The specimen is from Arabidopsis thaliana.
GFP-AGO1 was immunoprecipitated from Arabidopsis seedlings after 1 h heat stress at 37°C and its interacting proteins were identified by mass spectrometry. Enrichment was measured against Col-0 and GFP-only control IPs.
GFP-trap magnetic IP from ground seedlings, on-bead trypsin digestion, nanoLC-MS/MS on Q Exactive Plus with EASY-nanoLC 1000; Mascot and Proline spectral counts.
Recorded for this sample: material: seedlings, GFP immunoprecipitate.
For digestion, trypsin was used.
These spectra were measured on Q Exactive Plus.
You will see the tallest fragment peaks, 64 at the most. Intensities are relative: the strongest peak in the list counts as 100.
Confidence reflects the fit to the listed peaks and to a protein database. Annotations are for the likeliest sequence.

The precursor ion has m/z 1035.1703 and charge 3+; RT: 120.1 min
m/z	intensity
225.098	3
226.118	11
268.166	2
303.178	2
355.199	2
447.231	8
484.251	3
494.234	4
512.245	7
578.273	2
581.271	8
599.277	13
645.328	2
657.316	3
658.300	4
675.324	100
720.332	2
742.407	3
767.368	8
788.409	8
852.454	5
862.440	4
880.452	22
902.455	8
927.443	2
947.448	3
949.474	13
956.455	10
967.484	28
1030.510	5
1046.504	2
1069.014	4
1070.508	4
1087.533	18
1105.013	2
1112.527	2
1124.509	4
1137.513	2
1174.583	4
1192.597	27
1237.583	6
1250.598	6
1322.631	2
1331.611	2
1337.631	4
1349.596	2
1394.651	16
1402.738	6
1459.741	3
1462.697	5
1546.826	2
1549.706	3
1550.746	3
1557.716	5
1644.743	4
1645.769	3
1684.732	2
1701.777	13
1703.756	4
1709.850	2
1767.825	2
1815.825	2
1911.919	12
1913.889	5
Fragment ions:
m/z 225.098: b2
m/z 226.118: int PQ
m/z 268.166: int PLG
m/z 303.178: y2
m/z 355.199: int PLGS
m/z 447.231: y4
m/z 484.251: b10(2+)
m/z 494.234: b5-18
m/z 512.245: b5
m/z 578.273: y5
m/z 581.271: b6-18
m/z 599.277: b6
m/z 645.328: b13(2+)
m/z 657.316: y6-18
m/z 658.300: y6-17
m/z 675.324: y6
m/z 767.368: b8
m/z 788.409: y7
m/z 852.454: a9
m/z 862.440: b9-18
m/z 880.452: b9
m/z 902.455: y8
m/z 947.448: y18-18(2+)
m/z 949.474: b10-18
m/z 956.455: y18(2+)
m/z 967.484: b10
m/z 1030.510: y9
m/z 1069.014: y20(2+)
m/z 1070.508: y10-17
m/z 1087.533: y10
m/z 1112.527: y21(2+)
m/z 1174.583: b12-18
m/z 1192.597: b12
m/z 1250.598: y11
m/z 1337.631: y12
m/z 1394.651: y13
m/z 1402.738: b14
m/z 1557.716: y14
m/z 1644.743: y15
m/z 1684.732: y16-17
m/z 1701.777: y16
m/z 1709.850: b17
m/z 1911.919: y18
Sequence: HSSSISPALSPQPLGSYGSYGQNIPMGSQR (0.99)
Elemental formula: C133H207N39O45S
Calculated mass: 3102.4829 Da
Bonds covered: 22 of 29
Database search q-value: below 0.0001
Order not fixed by the main ion series: H1-S2, S3-I5, P7-A8, P11-Q12, G27-S28, Q29-R30